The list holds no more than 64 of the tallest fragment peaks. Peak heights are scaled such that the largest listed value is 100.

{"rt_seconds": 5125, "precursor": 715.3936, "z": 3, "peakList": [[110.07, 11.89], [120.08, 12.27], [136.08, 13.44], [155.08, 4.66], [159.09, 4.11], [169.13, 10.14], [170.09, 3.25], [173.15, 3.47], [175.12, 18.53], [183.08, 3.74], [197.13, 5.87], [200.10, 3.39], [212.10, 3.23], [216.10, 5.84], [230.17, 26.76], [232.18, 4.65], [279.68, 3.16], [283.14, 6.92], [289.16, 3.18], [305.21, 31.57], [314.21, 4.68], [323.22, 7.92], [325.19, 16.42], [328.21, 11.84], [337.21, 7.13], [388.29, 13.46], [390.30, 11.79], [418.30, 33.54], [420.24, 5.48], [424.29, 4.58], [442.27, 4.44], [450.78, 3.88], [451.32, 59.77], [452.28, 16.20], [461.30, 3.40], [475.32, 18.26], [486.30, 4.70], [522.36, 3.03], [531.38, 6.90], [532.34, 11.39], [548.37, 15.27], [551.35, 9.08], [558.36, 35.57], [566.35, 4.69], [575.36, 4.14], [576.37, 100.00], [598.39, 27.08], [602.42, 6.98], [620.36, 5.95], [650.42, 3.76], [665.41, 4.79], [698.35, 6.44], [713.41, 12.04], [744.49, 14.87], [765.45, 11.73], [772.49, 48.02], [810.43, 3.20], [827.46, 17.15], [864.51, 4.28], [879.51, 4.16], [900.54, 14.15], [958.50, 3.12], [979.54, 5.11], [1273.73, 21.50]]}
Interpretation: (tmtpro)-IGTPVQATNMNDFK(tmtpro)
Match probability: 99%
PTMs: a TMTpro tag on the N-terminus and a TMTpro tag on K14 | Elemental formula: C82[13C]14H156N20[15N]4O28S | Monoisotopic mass: 2143.1593 Da | Precursor error: -0.1 ppm | Cleavages seen: 10 of 13 | Residues the ladder does not order: P4-V5, A7-N9
Assigned peaks:
- immonium F, 120.08
- internal PV-CO, 169.13
- internal PV, 197.13
- internal QA, 200.10
- internal TN, 216.10
- whole tag, 305.21
- internal PVQ, 325.19
- a1, 390.30
- b1, 418.30
- y1, 451.32
- b2, 475.32
- a3, 548.37
- b3-H2O, 558.36
- b3, 576.37
- y2, 598.39
- y3, 713.41
- a5, 744.49
- b5, 772.49
- y4-NH3, 810.43
- y4, 827.46
- b6, 900.54
- y5, 958.50

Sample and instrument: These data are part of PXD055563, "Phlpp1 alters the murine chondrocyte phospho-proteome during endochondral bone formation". The sample under study is from Mus musculus. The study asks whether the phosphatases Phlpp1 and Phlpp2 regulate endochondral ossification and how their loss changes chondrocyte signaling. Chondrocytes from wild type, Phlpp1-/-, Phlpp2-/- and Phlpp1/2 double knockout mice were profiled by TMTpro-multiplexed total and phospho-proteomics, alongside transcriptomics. Experimental condition: material: chondrocytes; extract: total protein (unenriched); fraction: 10. The protein sample was treated with trypsin for digestion. Measured on Orbitrap Fusion Lumos.